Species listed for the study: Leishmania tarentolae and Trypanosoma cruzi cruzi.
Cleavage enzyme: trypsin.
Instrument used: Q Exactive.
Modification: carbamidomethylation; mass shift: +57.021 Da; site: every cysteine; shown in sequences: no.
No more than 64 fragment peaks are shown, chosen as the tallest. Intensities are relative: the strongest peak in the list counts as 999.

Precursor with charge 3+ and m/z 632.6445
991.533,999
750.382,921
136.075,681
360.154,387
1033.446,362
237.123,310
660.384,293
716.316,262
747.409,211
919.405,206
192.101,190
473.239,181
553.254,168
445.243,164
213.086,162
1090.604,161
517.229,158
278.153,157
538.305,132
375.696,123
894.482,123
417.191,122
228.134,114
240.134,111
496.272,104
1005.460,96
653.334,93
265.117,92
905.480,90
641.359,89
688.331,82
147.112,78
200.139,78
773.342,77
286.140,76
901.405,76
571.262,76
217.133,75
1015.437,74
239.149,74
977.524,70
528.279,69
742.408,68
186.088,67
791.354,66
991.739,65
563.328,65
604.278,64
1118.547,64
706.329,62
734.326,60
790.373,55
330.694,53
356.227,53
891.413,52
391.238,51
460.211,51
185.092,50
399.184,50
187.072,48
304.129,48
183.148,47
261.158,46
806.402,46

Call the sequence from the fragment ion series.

Taking the precursor at m/z 632.6445 with its charge of 3+, we get a neutral mass of 1894.912 Da.

From the C-terminus, the y series, with water plus one proton (19.018) as its origin:
y1 147.112: +128.094 = K
y2 278.153: +131.041 = M
y3 391.238: +113.085 = L/I
y4 538.305: +147.067 = F
y5 653.334: +115.029 = D
y6 750.382: +97.048 = P
y8 977.524: +227.142 = perhaps A + R, or L/I + N, or Q + V (order unknown)
End of the y ladder to MH+: 918.39 = an unassigned stretch

b series, read from the N-terminus, starting from a proton (1.007):
b 417.191: +416.184 = an unassigned stretch
b 571.262: +154.071 = perhaps G + P (order unknown)
b 734.326: +163.064 = Y
b 791.354: +57.028 = G
b 919.405: +128.051 = Q
b 1033.446: +114.041 = N

The complement of y 750.382 lies 113.10 from b 1033.446: L/I

So far the sequence reads (416.184 Da)(154.071 Da)YGQNLPDFLMK, with masses in place of the unread parts. L is written for L/I.

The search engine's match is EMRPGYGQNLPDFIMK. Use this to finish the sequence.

Gap 416.184 -> EMR (416.184)
Gap 154.071 -> PG (154.074)
Its calculated mass is 1894.907 Da, and the precursor gives 1894.912.

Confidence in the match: very high
Peak labels: 136.08 [imm(Y)]; 147.11 [y1]; 185.09 [int(PD-28)]; 186.09 [int(GQ)]; 200.14 [int(NL-28)]; 213.09 [int(PD)]; 228.13 [int(NL)]; 261.16 [int(FI)]; 278.15 [y2]; 286.14 [b5(2+)]; 360.15 [int(PDF)]; 375.70 [y6(2+)]; 391.24 [y3]; 399.18 [b3-18]; 417.19 [b3]; 460.21 [b8(2+)]; 473.24 [int(LPDF)]; 517.23 [b9(2+)]; 538.31 [y4]; 553.25 [b5-18]; 571.26 [b5]; 604.28 [int(PDFIM)]; 653.33 [y5]; 706.33 [a6]; 716.32 [b6-18]; 734.33 [b6]; 750.38 [y6]; 773.34 [b7-18]; 791.35 [b7]; 891.41 [a8]; 901.41 [b8-18]; 919.41 [b8]; 977.52 [y8]; 1005.46 [a9]; 1015.44 [b9-18]; 1033.45 [b9]
Looks chimeric with: YTGEVQKVPFSPLQFR, 3+, precursor 632.67. Ions: 265.12 [b2]; 563.33 [y4]; 660.38 [y5]; 747.41 [y6]; 806.40 [b7]; 894.48 [y7]; 991.53 [y8]; 1090.60 [y9]